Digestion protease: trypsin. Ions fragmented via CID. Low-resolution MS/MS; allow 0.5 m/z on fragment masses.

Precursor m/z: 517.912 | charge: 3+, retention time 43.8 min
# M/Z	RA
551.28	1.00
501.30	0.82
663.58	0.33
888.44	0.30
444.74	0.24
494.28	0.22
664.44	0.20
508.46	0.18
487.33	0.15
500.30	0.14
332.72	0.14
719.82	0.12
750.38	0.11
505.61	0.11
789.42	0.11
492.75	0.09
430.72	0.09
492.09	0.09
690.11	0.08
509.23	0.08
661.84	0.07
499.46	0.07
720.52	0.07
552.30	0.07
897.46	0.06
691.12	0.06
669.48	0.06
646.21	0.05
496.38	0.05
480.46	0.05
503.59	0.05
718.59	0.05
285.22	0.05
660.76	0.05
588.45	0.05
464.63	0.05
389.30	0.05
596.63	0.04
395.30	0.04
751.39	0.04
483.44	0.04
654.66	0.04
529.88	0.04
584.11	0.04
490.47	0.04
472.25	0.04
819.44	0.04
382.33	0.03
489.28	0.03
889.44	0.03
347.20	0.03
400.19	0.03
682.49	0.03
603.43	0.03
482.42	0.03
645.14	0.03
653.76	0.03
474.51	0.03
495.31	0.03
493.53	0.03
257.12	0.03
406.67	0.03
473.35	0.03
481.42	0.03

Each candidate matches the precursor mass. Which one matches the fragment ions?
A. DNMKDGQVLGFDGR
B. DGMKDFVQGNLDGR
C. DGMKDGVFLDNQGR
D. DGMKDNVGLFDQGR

A, sequence DNMKDGQVLGFDGR.

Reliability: 0.99
Assignments:
y(5) 551.28
b(9)²⁺ 501.30
b(8) 888.44
b(8)²⁺ 444.74
y(4) 494.28
y(6)²⁺ 332.72
b(7) 789.42
y(12)²⁺ 661.84
y(5) iso1 552.30
b(7)²⁺ 395.30
b(10)²⁺ 529.88
b(4)-NH3 472.25
y(7)²⁺ 382.33
b(4) 489.28
b(8) iso1 889.44
y(3) 347.20
b(11)²⁺ 603.43
y(4) iso1 495.31